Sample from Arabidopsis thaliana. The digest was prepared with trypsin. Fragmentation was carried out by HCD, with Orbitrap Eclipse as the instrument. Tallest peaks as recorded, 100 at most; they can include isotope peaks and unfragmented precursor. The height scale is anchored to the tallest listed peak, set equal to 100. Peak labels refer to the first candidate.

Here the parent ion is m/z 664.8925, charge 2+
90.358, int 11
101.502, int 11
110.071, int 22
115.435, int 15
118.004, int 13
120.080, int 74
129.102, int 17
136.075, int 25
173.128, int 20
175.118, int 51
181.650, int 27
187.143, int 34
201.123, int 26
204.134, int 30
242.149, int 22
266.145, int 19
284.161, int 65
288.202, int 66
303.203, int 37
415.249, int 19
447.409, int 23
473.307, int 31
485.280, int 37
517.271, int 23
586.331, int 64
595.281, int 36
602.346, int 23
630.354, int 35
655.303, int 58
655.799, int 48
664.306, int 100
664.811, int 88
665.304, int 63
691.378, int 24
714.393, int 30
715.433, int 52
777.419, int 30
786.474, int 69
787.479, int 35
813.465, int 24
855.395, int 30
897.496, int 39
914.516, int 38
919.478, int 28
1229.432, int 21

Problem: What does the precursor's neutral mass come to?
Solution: That works out to 1327.770 Da: (m/z − 1.00728) × 2.

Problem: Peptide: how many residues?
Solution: It contains 13 residues.

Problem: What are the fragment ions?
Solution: 204.134 = y2; 303.203 = y3; 473.307 = y5; 602.346 = y6; 715.433 = y7; 786.474 = y8; 914.516 = y9; 201.123 = b2; 415.249 = b4; 129.102 = y1-H2O; 897.496 = y9-NH3; 284.161 = b3-H2O; 173.128 = a2; 787.479 = y8 isotope

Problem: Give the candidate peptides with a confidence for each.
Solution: LSTLQALEGIVGK [0.99]

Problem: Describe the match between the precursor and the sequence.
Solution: The mass error is -0.5 ppm, as the calculated m/z is 664.8928.

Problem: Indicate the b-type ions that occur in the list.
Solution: b2 and b4.

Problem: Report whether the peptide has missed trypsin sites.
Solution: Count: 0.

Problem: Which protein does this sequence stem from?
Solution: 5-methyltetrahydropteroyltriglutamate--homocysteine methyltransferase 1 (MS1, O50008), residues 307 to 319 (shared; other genes: 1).